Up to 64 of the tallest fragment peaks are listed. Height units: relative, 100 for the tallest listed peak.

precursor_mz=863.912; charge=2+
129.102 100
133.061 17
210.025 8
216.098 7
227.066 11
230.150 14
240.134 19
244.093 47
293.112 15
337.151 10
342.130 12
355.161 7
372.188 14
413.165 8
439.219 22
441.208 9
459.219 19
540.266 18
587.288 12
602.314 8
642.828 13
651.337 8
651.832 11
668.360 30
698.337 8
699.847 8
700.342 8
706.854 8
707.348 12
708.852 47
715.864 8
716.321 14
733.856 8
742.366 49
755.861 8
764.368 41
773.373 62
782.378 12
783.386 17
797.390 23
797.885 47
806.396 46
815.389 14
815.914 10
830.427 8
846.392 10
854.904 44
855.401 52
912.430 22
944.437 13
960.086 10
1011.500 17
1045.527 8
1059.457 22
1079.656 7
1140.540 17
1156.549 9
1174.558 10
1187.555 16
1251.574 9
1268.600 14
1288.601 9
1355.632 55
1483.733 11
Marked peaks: [(439.219, "y3 +KEY"), (540.266, "y4 +T"), (668.360, "y5 +K"), (783.386, "y6 +D"), (912.430, "y7 +E"), (1011.500, "y8 +V"), (1140.540, "y9 +E"), (1268.600, "y10 +Q"), (1355.632, "y11 +S"), (1483.733, "y12 +K"), (742.366, "y12²⁺"), (806.396, "y13²⁺ +Q"), (244.093, "b2 +DQ"), (372.188, "b3 +K"), (459.219, "b4 +S"), (716.321, "b6 +QE"), (815.389, "b7 +V"), (944.437, "b8 +E"), (1059.457, "b9 +D"), (1187.555, "b10 +K"), (1288.601, "b11 +T"), (708.852, "b12²⁺ +K"), (773.373, "b13²⁺ +E"), (293.112, "y2-H2O"), (651.337, "y5-NH3"), (1251.574, "y10-NH3"), (733.856, "y12-NH3²⁺"), (797.885, "y13-NH3²⁺"), (227.066, "b2-NH3"), (355.161, "b3-NH3"), (441.208, "b4-H2O"), (699.847, "b12-H2O²⁺"), (700.342, "b12-NH3²⁺"), (764.368, "b13-H2O²⁺"), (216.098, "a2"), (854.904, "parent-H2O²⁺"), (855.401, "parent-NH3²⁺"), (230.150, "KT internal")]
Best match: DQKSQEVEDKTKEY (prob. 99%)
PTMs: none | Molecular formula: C72H115N19O30 | Monoisotopic mass: 1725.8057 Da | Intensity explained: 71% | Bond coverage: 13 of 13 | Taxon: Homo sapiens | Order taken from the database: none

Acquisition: Sample origin: Homo sapiens. The sample: material: prefrontal cortex, sarkosyl-insoluble filament extract; clinical group: FTLD-TDP type C; extract: sarkosyl-insoluble, chymotrypsin digest; fraction: 1. Digest: chymotrypsin. These are HCD spectra acquired on Q Exactive Plus.